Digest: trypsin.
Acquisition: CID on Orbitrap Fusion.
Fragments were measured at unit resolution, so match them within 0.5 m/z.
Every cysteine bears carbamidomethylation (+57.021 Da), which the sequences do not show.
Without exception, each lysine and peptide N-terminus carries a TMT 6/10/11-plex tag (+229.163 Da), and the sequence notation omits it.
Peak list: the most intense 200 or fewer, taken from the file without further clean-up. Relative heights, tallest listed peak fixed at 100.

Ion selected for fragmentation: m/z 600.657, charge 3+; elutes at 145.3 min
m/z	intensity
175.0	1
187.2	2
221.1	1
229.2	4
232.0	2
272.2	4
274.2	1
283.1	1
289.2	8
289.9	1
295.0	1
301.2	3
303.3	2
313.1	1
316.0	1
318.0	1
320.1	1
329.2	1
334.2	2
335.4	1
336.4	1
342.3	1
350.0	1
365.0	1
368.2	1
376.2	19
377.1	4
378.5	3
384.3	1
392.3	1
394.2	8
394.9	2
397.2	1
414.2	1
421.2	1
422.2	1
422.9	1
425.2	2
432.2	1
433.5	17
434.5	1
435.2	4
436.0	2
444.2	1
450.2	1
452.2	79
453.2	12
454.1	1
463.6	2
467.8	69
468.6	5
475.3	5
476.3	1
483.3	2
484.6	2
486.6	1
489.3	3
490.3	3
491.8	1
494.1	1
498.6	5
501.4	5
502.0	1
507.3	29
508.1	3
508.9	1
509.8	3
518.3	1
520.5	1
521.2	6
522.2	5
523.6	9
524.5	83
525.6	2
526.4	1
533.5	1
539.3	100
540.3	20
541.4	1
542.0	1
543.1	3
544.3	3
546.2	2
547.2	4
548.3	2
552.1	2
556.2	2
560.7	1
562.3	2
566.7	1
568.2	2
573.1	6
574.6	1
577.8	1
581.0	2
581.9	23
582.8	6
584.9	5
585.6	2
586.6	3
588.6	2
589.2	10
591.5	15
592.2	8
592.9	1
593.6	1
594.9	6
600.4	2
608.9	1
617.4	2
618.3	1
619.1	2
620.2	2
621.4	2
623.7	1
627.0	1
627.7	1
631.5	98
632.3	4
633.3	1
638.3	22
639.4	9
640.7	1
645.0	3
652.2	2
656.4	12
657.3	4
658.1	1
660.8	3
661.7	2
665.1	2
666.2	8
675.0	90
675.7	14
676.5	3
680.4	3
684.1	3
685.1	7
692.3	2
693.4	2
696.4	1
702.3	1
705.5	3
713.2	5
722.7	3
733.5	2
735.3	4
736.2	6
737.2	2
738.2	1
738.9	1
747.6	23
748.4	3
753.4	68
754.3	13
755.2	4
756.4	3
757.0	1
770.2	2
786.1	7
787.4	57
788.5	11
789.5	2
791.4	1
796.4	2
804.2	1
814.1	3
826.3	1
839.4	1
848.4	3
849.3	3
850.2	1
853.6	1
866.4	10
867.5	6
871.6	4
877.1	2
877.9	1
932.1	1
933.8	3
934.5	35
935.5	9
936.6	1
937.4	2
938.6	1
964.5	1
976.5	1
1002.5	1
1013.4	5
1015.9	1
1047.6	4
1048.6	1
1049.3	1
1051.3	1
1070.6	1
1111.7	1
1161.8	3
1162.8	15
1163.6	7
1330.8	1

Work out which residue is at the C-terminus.
Arginine (R).

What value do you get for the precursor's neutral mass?
1798.949 Da, obtained as 3 × (m/z − 1.00728).

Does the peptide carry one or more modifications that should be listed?
None to report.

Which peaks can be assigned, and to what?
y2 +NR	289.2
y3 +Y	452.2
y4 +S	539.3
y5 +V	638.3
y6 +D	753.4
y7 +L	866.4
y7^2	433.5
y8 +F	1013.4
y8^2	507.3
b4	656.4
b5 +M	787.4
b6 +F	934.5
b6^2	467.8
b7 +L	1047.6
b7^2	524.5
b8 +D	1162.8
b8^2	581.9
b9^2 +V	631.5
b10^2 +S	675.0
y3-NH3	435.2
y4-H2O	521.2
b11-H2O^2	747.6
y3 13C	453.2
y4 13C	540.3
y5 13C	639.4
b4 13C	657.3
y6 13C	754.3
b5 13C	788.5
y7 13C	867.5
b6 13C	935.5
b7 13C	1048.6
b8 13C	1163.6

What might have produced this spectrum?
LAELMFLDVSYNR
Estimated probability: 99%

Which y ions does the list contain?
y2, y3, y4, y5, y6, y7 and y8.

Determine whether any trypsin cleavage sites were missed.
No.

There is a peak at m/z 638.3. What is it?
The ion at m/z 638.3 is y5, corresponding to the last 5 residues (VSYNR), charge 1+.